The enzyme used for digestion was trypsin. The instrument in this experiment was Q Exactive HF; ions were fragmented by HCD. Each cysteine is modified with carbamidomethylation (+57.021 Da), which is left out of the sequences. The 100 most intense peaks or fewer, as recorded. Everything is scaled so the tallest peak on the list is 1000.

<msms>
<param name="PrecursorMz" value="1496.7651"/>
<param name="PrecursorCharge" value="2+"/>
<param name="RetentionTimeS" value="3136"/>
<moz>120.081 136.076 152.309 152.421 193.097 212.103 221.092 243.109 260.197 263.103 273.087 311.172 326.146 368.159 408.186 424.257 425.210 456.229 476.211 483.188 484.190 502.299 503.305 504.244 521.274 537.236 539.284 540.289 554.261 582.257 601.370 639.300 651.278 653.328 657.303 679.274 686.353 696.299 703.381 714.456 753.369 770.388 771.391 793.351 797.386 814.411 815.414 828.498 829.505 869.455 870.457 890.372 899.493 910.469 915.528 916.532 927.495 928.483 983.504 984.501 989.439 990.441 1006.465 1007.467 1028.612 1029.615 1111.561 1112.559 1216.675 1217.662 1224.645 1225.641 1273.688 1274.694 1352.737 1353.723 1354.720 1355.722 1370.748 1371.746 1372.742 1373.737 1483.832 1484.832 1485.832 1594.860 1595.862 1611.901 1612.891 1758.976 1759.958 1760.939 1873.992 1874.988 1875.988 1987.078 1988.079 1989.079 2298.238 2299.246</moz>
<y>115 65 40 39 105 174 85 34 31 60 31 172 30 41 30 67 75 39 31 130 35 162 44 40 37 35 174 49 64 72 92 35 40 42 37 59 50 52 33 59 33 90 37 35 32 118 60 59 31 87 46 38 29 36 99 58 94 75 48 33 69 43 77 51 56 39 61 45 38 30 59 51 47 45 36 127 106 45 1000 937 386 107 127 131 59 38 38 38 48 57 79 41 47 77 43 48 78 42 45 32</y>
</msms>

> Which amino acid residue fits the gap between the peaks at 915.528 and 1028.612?
The two peaks differ by 113.084; this matches leucine or isoleucine (L/I), residue mass 113.084.

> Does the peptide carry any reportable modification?
No reportable modification.

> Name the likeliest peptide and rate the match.
GYFDVNPNVLDFQIPGGMLSNLVNQLK - firm, 99%

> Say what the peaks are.
260.197 is y2, 502.299 is y4, 601.370 is y5, 714.456 is y6, 828.498 is y7, 915.528 is y8, 1028.612 is y9, 1216.675 is y11, 1273.688 is y12, 1370.748 is y13, 1483.832 is y14, 1611.901 is y15, 1758.976 is y16, 1873.992 is y17, 1987.078 is y18, 221.092 is b2, 368.159 is b3, 483.188 is b4, 582.257 is b5, 696.299 is b6, 793.351 is b7, 1006.465 is b9, 1352.737 is y13-H2O, 1353.723 is y13-NH3, 1594.860 is y15-NH3, 928.483 is y17-H2O++, 679.274 is b6-NH3, 890.372 is b8-NH3, 989.439 is b9-NH3, 193.097 is a2, 554.261 is a5, 212.103 is int. NP, 243.109 is int. NQ, 263.103 is int. FD, 311.172 is int. VNP, 326.146 is int. NPN, 424.257 is int. PNVL, 456.229 is int. PGGML, 504.244 is int. LDFQ, 539.284 is int. PNVLD, 686.353 is int. PNVLDF, 120.081 is F immonium, 136.076 is Y immonium, 484.190 is b4 M+1, 503.305 is y4 M+1, 540.289 is int. PNVLD M+1, 829.505 is y7 M+1, 916.532 is y8 M+1, 990.441 is b9-NH3 M+1, 1007.467 is b9 M+1, 1029.615 is y9 M+1, 1274.694 is y12 M+1, 1354.720 is y13-NH3 M+1, 1355.722 is y13-NH3 M+2, 1371.746 is y13 M+1, 1372.742 is y13 M+2, 1373.737 is y13 M+3, 1484.832 is y14 M+1, 1485.832 is y14 M+2, 1595.862 is y15-NH3 M+1, 1612.891 is y15 M+1, 1874.988 is y17 M+1, 1875.988 is y17 M+2, 1988.079 is y18 M+1, 1989.079 is y18 M+2

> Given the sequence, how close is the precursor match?
Expected m/z 1496.7655; deviation -0.3 ppm.

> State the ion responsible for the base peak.
The signal at m/z 1370.748 is annotated y13: the last 13 residues (PGGMLSNLVNQLK), charge 1+.

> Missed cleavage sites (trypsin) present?
It has none.